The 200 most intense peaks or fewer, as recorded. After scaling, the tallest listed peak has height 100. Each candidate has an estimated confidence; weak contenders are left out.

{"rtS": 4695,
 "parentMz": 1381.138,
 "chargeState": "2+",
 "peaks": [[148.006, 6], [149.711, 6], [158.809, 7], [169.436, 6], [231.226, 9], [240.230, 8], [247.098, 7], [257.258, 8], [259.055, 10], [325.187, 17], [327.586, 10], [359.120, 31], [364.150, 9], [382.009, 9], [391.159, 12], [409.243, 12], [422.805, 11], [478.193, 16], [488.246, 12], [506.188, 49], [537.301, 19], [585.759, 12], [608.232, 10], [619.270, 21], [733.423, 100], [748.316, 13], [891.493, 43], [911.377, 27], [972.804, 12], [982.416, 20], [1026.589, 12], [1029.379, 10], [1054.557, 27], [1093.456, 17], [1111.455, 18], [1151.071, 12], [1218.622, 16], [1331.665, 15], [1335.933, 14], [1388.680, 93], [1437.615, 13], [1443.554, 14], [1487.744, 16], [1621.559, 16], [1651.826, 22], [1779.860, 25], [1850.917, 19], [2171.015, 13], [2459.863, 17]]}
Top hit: DDQFIEYAEYVGNYYGTPVQYVK, secure
Theoretical neutral mass: 2760.2595 Da
Cleavages seen: 15 of 22
From protein: Guanylate kinase (gmk, P65219)
Residues: 69-91
Species: Staphylococcus aureus
Labelled peaks: 409.24: y3, 537.30: y4, 733.42: y6, 891.49: y8, 1054.56: y9, 1331.67: y11, 1388.68: y12, 1487.74: y13, 1779.86: y15, 1850.92: y16, 359.12: b3, 506.19: b4, 619.27: b5, 748.32: b6, 911.38: b7, 982.42: b8, 1111.46: b9, 1093.46: b9-H2O, 478.19: a4, 325.19: internal-PVQ, 364.15: internal-EYA, 391.16: internal-DQF, 488.25: internal-PVQY

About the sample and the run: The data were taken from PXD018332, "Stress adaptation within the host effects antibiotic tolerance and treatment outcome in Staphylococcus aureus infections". The sample material stems from Staphylococcus aureus. Conditions of this sample: extract: insoluble protein fraction, trypsin digest. The proteins were cleaved with trypsin. Data acquired on Q Exactive.